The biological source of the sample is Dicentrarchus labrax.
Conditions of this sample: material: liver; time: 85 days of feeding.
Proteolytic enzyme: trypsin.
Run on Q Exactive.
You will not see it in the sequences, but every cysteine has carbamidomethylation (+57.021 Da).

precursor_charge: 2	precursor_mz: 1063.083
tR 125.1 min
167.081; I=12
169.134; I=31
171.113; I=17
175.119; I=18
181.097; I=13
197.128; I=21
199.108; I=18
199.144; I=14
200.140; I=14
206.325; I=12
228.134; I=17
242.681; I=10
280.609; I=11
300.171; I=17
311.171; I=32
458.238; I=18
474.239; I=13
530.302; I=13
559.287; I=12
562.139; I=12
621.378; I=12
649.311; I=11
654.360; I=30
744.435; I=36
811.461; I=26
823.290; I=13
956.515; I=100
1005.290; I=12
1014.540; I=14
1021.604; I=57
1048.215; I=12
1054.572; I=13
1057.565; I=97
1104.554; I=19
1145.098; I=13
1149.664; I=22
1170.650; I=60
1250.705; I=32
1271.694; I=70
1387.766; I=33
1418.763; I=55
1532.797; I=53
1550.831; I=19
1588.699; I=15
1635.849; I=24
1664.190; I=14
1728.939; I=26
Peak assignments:
175.119,y1
530.302,y4
744.435,y6
956.515,y8
1057.565,y9
1170.650,y10
1271.694,y11
1418.763,y12
1532.797,y13
1728.939,y15
199.144,b2
1054.572,precursor-17^2
169.134,VP-28 internal
171.113,PT-28 internal
181.097,PT-18 internal
197.128,VP internal
199.108,PT internal
200.140,NI-28 internal
228.134,NI internal
311.171,PVN internal
458.238,PVNF internal
559.287,PVNFT internal
Proposed peptide: VVPTPVNFTITPDTLQNIR
Conf.: 0.99
Modified residues: none; Calculated mass: 2124.1579 Da; Intensity explained: 62%; From protein: Vacuolar protein sorting-associated protein 26C (vps26c, A0A8C4GVZ5); Taxon: Dicentrarchus labrax; Measured neutral mass: 2124.151 Da